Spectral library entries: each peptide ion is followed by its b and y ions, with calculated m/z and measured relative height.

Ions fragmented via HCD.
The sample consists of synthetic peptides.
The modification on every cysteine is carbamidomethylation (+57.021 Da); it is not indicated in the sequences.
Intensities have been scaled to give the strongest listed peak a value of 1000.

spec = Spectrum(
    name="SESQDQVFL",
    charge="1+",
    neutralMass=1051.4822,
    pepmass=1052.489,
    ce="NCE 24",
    peaks=[(217.0819, 10, "b2"), (432.1725, 30, "b4"), (506.2973, 50, "y4"), (547.1995, 80, "b5"), (621.3243, 30, "y5"), (675.2580, 230, "b6"), (749.3828, 20, "y6"), (774.3264, 1000, "b7"), (836.4149, 70, "y7"), (921.3948, 350, "b8")]
)

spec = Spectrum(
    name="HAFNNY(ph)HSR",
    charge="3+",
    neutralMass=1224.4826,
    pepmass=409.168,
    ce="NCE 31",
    peaks=[(175.1190, 300, "y1"), (209.1033, 1000, "b2"), (262.1510, 990, "y2"), (356.1717, 190, "b3"), (399.2099, 710, "y3"), (470.2146, 250, "b4"), (509.2006, 190, "y7^2+"), (544.7191, 260, "y8^2+"), (584.2576, 190, "b5"), (642.2396, 260, "y4"), (870.3254, 330, "y6")]
)

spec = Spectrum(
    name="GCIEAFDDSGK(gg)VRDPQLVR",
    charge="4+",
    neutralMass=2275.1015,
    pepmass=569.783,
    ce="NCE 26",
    peaks=[(175.1190, 30, "y1"), (218.0594, 1000, "b2"), (306.6950, 60, "y5^2+"), (331.1435, 170, "b3"), (387.2714, 20, "y3"), (427.9177, 30, "y10^3+"), (442.2591, 90, "y7^2+"), (456.9284, 90, "y11^3+"), (460.1860, 70, "b4"), (491.7932, 160, "y8^2+"), (495.2707, 60, "y12^3+"), (531.2231, 50, "b5"), (533.6130, 100, "y13^3+"), (582.6358, 380, "y14^3+"), (606.3149, 460, "y15^3+"), (612.3828, 250, "y5"), (612.8622, 70, "y9^2+"), (641.3729, 330, "y10^2+"), (649.3290, 360, "y16^3+"), (668.3145, 10, "b17^3+"), (678.2916, 30, "b6"), (684.8890, 410, "y11^2+"), (687.0237, 650, "y17^3+"), (727.4097, 30, "y6"), (740.3673, 10, "y18^3+"), (742.4024, 500, "y12^2+"), (799.9159, 890, "y13^2+"), (873.4501, 540, "y14^2+"), (908.9686, 860, "y15^2+"), (973.4899, 200, "y16^2+")]
)

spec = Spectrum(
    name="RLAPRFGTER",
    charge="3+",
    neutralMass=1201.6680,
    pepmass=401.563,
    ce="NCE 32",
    peaks=[(175.1190, 960, "y1"), (203.1082, 10, "y3^2+"), (270.1924, 100, "b2"), (297.6954, 250, "b5^2+"), (304.1616, 80, "y2"), (305.1532, 40, "y5^2+"), (341.2296, 630, "b3"), (371.2296, 20, "b6^2+"), (383.2037, 20, "y6^2+"), (399.7403, 80, "b7^2+"), (405.2092, 120, "y3"), (431.7301, 120, "y7^2+"), (438.2823, 70, "b4"), (450.2641, 180, "b8^2+"), (462.2307, 650, "y4"), (467.2487, 450, "y8^2+"), (514.7855, 460, "b9^2+"), (523.7907, 1000, "y9^2+"), (609.2991, 620, "y5")]
)

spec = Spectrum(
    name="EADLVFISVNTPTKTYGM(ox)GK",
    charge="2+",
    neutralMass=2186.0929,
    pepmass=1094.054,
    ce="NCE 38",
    peaks=[(147.1128, 20, "y1"), (201.0870, 60, "b2"), (204.1343, 120, "y2"), (316.1139, 1000, "b3"), (351.1697, 60, "y3"), (408.1911, 120, "y4"), (429.1980, 460, "b4"), (528.2664, 290, "b5"), (571.2545, 110, "y5"), (672.3021, 140, "y6"), (675.3348, 140, "b6"), (756.8900, 20, "y14^2+"), (788.4189, 80, "b7"), (800.3971, 80, "y7"), (901.4448, 20, "y8"), (974.5193, 30, "b9"), (992.4902, 50, "b18^2+"), (998.4976, 240, "y9"), (1099.5452, 70, "y10"), (1213.5881, 90, "y11"), (1312.6566, 20, "y12"), (1399.6886, 110, "y13"), (1512.7727, 20, "y14"), (1659.8411, 20, "y15")]
)

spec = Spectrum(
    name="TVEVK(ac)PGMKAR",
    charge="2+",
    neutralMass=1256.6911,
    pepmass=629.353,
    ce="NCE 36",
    peaks=[(175.1190, 180, "y1"), (201.1234, 330, "b2"), (330.1660, 140, "b3"), (415.2393, 130, "y7^2+"), (562.3130, 40, "y5"), (599.3399, 30, "b5"), (659.3657, 1000, "y6"), (829.4713, 290, "y7"), (928.5397, 200, "y8"), (1057.5823, 340, "y9")]
)

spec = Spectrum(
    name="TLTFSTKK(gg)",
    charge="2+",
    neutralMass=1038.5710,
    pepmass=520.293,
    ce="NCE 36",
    peaks=[(215.1390, 820, "b2"), (261.1557, 400, "y1"), (316.1867, 150, "b3"), (362.7030, 20, "y5^2+"), (389.2507, 670, "y2"), (490.2984, 400, "y3"), (577.3304, 1000, "y4"), (724.3988, 520, "y5"), (779.4298, 20, "b7"), (825.4465, 840, "y6")]
)

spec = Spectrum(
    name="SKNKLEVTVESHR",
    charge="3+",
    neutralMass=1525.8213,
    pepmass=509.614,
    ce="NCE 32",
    peaks=[(175.1190, 230, "y1"), (200.1086, 30, "y3^2+"), (216.1343, 140, "b2"), (264.6299, 50, "y4^2+"), (286.1818, 20, "b5^2+"), (312.1779, 70, "y2"), (314.1641, 120, "y5^2+"), (330.1772, 50, "b3"), (350.7030, 80, "b6^2+"), (364.6879, 140, "y6^2+"), (399.2099, 450, "y3"), (400.2372, 100, "b7^2+"), (414.2221, 30, "y7^2+"), (450.7611, 110, "b8^2+"), (458.2722, 60, "b4"), (478.7434, 10, "y8^2+"), (500.2953, 20, "b9^2+"), (528.2525, 1000, "y4"), (535.2855, 20, "y9^2+"), (564.8166, 20, "b10^2+"), (571.3562, 30, "b5"), (599.3329, 70, "y10^2+"), (608.3326, 30, "b11^2+"), (627.3209, 650, "y5"), (656.3544, 180, "y11^2+"), (700.3988, 170, "b6"), (728.3686, 610, "y6"), (799.4672, 130, "b7"), (827.4370, 150, "y7"), (900.5149, 90, "b8"), (956.4796, 100, "y8"), (999.5833, 10, "b9"), (1069.5636, 80, "y9")]
)

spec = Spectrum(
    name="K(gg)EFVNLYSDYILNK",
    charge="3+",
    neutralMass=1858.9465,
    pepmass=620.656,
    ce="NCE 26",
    peaks=[(147.1128, 30, "y1"), (261.1557, 100, "y2"), (366.6874, 60, "b5^2+"), (374.2398, 120, "y3"), (423.2294, 40, "b6^2+"), (426.7267, 30, "y7^2+"), (487.3239, 90, "y4"), (508.2584, 90, "y8^2+"), (519.2562, 40, "b3"), (564.8004, 20, "y9^2+"), (618.3246, 80, "b4"), (650.3872, 170, "y5"), (732.3675, 490, "b5"), (765.4141, 200, "y6"), (845.4516, 750, "b6"), (852.4462, 1000, "y7"), (1008.5149, 40, "b7"), (1015.5095, 330, "y8")]
)

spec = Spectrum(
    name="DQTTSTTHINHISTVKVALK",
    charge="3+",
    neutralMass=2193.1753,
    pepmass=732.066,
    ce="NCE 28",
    peaks=[(147.1128, 100, "y1"), (244.0928, 590, "b2"), (260.1969, 30, "y2"), (345.1405, 170, "b3"), (430.3024, 20, "y4"), (548.3478, 30, "y10^2+"), (558.3973, 20, "y5"), (605.3693, 30, "y11^2+"), (618.7838, 220, "b11^2+"), (675.3259, 170, "b12^2+"), (718.8419, 20, "b13^2+"), (730.4408, 130, "y13^2+"), (780.9647, 90, "y14^2+"), (831.4885, 140, "y15^2+"), (845.5455, 310, "y8"), (875.0045, 400, "y16^2+"), (925.5283, 580, "y17^2+"), (958.6295, 30, "y9"), (976.0522, 1000, "y18^2+"), (1209.7313, 30, "y11"), (1236.5603, 20, "b11")]
)

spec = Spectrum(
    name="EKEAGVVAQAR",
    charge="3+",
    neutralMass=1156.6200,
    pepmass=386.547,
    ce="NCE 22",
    peaks=[(175.1190, 20, "y1"), (187.6110, 10, "y3^2+"), (223.1295, 90, "y4^2+"), (246.1561, 90, "y2"), (258.1448, 20, "b2"), (272.6637, 190, "y5^2+"), (307.6609, 20, "b6^2+"), (374.2146, 350, "y3"), (387.1874, 40, "b3"), (445.2518, 1000, "y4"), (515.2460, 70, "b5"), (544.3202, 350, "y5"), (614.3144, 290, "b6"), (713.3828, 60, "b7")]
)

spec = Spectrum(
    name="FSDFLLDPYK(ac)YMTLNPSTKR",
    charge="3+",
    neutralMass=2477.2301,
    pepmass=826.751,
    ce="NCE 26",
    peaks=[(175.1190, 40, "y1"), (235.1077, 120, "b2"), (350.1347, 310, "b3"), (497.2031, 90, "b4"), (588.3464, 110, "y5"), (605.8161, 10, "y10^2+"), (610.2871, 120, "b5"), (690.8688, 60, "y11^2+"), (702.3893, 100, "y6"), (723.3712, 20, "b6"), (772.4005, 50, "y12^2+"), (815.4734, 60, "y7"), (820.9269, 930, "y13^2+"), (838.3981, 20, "b7"), (878.4404, 750, "y14^2+"), (916.5211, 70, "y8"), (934.9824, 1000, "y15^2+"), (991.5244, 470, "y16^2+"), (1047.5615, 100, "y9"), (1065.0586, 240, "y17^2+"), (1122.5721, 290, "y18^2+"), (1166.0881, 130, "y19^2+"), (1210.6249, 130, "y10"), (1380.7303, 20, "y11"), (1640.8464, 30, "y13")]
)